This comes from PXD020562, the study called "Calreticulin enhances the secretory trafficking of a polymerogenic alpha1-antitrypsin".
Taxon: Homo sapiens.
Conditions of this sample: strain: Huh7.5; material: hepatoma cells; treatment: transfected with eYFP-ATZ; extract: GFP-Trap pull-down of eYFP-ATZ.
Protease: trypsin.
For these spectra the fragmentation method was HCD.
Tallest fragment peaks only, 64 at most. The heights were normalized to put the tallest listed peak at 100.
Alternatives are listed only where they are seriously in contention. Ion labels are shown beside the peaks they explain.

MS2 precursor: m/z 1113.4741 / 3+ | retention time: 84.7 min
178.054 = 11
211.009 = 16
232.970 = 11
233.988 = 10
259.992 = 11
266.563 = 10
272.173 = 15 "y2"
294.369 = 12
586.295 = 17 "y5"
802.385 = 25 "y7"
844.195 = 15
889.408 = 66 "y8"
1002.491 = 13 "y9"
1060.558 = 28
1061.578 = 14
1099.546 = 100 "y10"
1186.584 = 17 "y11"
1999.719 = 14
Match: ESESALMEDRDESEVSDEGGSPISSEGQEPR, probability 60%
Precursor neutral mass: 3337.400 Da